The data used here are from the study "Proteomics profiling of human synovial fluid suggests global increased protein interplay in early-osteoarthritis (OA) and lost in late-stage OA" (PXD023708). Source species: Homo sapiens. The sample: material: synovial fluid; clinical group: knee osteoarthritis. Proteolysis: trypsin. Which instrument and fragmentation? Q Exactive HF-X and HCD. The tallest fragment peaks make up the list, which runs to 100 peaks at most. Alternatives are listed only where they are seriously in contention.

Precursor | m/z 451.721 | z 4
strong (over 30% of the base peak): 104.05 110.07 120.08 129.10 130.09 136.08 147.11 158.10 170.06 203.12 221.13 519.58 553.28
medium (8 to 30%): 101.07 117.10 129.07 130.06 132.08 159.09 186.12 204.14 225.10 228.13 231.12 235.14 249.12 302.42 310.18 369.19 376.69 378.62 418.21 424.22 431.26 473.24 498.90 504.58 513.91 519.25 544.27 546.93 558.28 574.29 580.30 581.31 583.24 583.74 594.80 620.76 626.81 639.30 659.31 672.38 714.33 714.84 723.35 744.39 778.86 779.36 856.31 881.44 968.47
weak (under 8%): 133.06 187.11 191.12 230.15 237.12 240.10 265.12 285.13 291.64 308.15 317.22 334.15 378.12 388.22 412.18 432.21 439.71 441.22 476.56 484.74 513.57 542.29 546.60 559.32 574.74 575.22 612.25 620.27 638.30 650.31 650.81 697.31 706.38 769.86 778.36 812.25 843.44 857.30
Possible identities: {"MVQQEC[+57.0215]K[+57.0215]HFQNLGK": "fairly high"}
PTMs: carbamidomethylation on C6 and carbamidomethylation on K7 | Molecular formula: C76H122N24O23S2 | Protein's organism: Homo sapiens | Residues whose order the peaks leave open: C6-K7
Peak assignments:
* 101.07 = Q immonium
* 104.05 = M immonium
* 110.07 = H immonium
* 120.08 = F immonium
* 129.10 = y1-H2O
* 130.09 = y1-NH3
* 147.11 = y1
* 186.12 = y2-H2O
* 187.11 = y2-NH3
* 203.12 = a2
* 204.14 = y2
* 231.12 = b2
* 317.22 = y3
* 431.26 = y4
* 542.29 = y5-NH3
* 558.28 = y13(3+)
* 559.32 = y5
* 594.80 = y9(2+)
* 612.25 = int. EC[+57.0215]K[+57.0215]H
* 650.31 = y10-H2O(2+)
* 650.81 = y10-NH3(2+)
* 659.31 = y10(2+)
* 706.38 = y6
* 714.84 = y11-NH3(2+)
* 723.35 = y11(2+)
* 778.36 = y12-H2O(2+)
* 778.86 = y12-NH3(2+)
* 779.36 = y12-NH3(2+)+i
* 843.44 = y7